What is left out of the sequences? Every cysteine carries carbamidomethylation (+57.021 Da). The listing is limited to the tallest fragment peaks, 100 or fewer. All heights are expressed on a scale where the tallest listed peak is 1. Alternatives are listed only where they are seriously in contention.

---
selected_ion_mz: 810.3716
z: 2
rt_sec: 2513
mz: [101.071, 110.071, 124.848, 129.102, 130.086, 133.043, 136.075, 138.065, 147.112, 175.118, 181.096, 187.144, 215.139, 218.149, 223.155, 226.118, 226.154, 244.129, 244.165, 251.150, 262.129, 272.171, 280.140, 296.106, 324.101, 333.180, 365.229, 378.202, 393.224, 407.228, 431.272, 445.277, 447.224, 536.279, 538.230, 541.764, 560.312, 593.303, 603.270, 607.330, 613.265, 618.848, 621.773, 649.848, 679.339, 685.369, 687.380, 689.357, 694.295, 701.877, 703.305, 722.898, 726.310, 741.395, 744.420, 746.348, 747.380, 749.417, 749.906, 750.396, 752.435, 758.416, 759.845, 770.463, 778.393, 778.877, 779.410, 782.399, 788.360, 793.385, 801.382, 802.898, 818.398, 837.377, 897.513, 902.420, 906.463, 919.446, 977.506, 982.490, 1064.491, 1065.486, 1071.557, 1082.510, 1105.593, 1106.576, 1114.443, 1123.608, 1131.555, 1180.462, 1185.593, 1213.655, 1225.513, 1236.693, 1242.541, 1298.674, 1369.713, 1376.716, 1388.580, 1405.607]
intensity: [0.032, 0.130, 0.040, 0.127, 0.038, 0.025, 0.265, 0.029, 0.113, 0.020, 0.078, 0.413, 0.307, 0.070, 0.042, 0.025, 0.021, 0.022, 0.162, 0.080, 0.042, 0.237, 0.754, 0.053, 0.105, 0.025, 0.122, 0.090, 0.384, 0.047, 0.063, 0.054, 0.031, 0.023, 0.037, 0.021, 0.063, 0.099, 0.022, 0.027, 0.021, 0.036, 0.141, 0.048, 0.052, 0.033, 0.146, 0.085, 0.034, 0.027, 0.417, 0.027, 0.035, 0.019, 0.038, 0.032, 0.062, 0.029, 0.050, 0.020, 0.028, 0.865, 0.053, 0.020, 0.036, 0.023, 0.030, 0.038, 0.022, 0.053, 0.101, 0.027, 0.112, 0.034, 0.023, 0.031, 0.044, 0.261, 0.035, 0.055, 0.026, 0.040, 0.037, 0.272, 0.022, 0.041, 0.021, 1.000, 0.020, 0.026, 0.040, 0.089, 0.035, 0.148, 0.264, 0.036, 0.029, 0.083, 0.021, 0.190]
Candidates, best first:
1. TLYCYTEEERQK (75%)
2. TIYCYTEEERQK (20%)
Observed mass: 1618.729 Da
Interpreted peaks (best match): 101.07 (Q immonium); 129.10 (y1-H2O); 130.09 (y1-NH3); 133.04 (C(cam) immonium); 136.08 (Y immonium); 147.11 (y1); 187.14 (a2); 215.14 (b2); 378.20 (b3); 431.27 (y3); 538.23 (b4); 541.76 (y8++); 560.31 (y4); 613.27 (y9-NH3++); 621.77 (y9++); 689.36 (y5); 694.30 (y10-H2O++); 703.31 (y10++); 759.85 (y11++); 818.40 (y6); 902.42 (y7-NH3); 919.45 (y7); 1064.49 (y8-H2O); 1065.49 (y8-NH3); 1082.51 (y8); 1225.51 (y9-NH3); 1242.54 (y9); 1388.58 (y10-NH3); 1405.61 (y10)

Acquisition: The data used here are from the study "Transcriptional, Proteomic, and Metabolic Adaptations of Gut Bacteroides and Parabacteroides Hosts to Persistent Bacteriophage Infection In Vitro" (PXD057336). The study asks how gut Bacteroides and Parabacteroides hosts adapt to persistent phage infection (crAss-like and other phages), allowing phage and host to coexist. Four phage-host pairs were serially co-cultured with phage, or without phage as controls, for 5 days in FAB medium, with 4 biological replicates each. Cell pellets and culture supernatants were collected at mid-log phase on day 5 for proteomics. Proteins were cut into peptides with trypsin. Instrument: Orbitrap Exploris 480; fragmentation: HCD.